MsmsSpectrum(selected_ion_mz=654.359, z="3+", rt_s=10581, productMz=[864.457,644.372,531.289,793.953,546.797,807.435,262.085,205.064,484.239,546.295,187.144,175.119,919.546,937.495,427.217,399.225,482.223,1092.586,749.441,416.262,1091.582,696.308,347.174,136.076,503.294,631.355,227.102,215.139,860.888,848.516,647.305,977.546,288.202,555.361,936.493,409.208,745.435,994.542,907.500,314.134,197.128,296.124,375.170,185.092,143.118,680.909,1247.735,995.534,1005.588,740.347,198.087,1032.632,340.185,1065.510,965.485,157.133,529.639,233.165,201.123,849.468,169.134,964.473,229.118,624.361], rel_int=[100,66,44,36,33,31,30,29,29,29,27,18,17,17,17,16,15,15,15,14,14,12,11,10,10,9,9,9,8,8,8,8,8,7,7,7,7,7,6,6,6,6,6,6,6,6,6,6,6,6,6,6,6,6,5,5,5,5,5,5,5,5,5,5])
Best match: M[+15.9949]GGLPEINTIAVGHGPLLR
Confidence: 0.99
Modifications: oxidation on M1; Molecular formula: C86H145N25O25S; Calculated monoisotopic mass: 1960.0564 Da; Cleavages seen: 12 of 18; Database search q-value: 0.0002; Precursor neutral mass: 1960.055 Da
Peak labels:
- y15^2+, 793.953
- b3, 262.085
- b2, 205.064
- y1, 175.119
- y9, 919.546
- y7, 749.441
- a4, 347.174
- y8, 848.516
- y2, 288.202
- y5, 555.361
- b4, 375.170
- y13^2+, 680.909
- b3-64, 198.087
- y10, 1032.632
- int(LPE), 340.185
- y12^2+, 624.361

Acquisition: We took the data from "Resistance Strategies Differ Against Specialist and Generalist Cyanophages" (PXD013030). Sample details: organism: Synechococcus; treatment: uninfected. Digestion was done with trypsin. MS/MS on Q Exactive, fragmentation by HCD.